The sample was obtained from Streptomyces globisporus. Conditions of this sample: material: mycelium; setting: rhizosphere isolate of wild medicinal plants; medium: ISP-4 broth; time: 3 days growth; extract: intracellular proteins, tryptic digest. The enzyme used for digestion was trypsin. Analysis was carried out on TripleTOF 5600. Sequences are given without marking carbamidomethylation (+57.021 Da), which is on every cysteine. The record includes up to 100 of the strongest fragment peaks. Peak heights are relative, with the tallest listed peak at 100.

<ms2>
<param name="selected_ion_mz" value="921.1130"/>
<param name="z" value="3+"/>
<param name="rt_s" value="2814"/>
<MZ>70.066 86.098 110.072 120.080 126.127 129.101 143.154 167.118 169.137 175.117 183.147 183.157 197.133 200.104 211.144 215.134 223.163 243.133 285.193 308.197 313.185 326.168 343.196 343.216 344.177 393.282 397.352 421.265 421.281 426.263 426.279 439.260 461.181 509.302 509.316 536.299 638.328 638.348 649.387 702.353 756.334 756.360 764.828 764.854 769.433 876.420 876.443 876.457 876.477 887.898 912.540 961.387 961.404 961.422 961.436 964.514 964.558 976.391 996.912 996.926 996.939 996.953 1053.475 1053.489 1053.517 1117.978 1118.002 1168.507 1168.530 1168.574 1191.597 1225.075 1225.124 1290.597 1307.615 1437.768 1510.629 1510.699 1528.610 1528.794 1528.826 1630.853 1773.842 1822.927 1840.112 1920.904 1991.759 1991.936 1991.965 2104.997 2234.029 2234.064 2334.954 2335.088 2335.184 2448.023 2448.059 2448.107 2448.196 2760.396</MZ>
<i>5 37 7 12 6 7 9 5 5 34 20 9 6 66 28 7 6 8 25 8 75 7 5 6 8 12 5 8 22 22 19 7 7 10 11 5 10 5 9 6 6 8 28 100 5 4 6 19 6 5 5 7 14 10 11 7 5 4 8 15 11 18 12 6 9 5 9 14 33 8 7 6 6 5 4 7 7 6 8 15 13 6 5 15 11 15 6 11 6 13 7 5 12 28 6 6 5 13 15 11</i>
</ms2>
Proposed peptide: [+43.0058]-GVIITELAFMDPVTTHCGVCEGRR
Estimated confidence: 40%
Close rivals: -
Precursor neutral mass: 2760.317 Da
Matched peaks: 70.066 imm(P); 86.098 imm(L/I); 110.072 imm(H); 120.080 imm(F); 175.117 y1; 200.104 b2; 285.193 a3; 313.185 b3; 326.168 int ITE-18; 344.177 int ITE; 426.279 b4; 509.302 b5-18; 638.348 b6-18; 756.334 y13-17^2+; 764.854 y13^2+; 769.433 b7; 887.898 y15^2+; 961.422 y16^2+; 976.391 y8-17; 996.939 y17^2+; 1053.489 y18^2+; 1118.002 y19^2+; 1168.530 y20^2+; 1225.075 y21^2+; 1510.699 y13-18